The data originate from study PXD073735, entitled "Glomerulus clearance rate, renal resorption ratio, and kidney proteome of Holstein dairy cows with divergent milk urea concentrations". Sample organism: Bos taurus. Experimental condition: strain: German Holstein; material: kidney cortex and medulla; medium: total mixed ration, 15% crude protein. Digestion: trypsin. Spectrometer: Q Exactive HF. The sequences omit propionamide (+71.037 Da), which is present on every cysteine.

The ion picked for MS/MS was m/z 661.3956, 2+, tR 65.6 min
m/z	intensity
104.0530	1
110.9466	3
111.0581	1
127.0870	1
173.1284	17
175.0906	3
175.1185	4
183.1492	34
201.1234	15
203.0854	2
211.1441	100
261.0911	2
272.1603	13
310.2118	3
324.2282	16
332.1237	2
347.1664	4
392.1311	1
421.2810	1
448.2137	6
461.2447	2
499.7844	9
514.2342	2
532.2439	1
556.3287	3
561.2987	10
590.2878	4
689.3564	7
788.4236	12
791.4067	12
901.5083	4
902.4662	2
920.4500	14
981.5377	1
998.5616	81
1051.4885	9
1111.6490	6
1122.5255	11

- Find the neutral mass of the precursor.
  Result 1320.777 Da; calc: (m/z − 1.00728) × 2.

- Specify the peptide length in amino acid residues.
  It contains 12 residues.

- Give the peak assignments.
  175.1185 [y1], 183.1492 [a2], 211.1441 [b2], 310.2118 [PIV internal], 324.2282 [b3], 421.2810 [b4], 461.2447 [y4], 499.7844 [y9^2], 556.3287 [y10^2], 590.2878 [y5], 689.3564 [y6], 788.4236 [y7], 901.5083 [y8], 981.5377 [y9-NH3], 998.5616 [y9], 1111.6490 [y10]

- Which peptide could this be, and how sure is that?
  PLIPIVVEQTGR
Confidence: 99%

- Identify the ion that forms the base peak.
  m/z: 211.1441 | Ion: b2 | Description: the first 2 residues (PL), charge 1+

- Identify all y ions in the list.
  y1, y4, y5, y6, y7, y8, y9 and y10.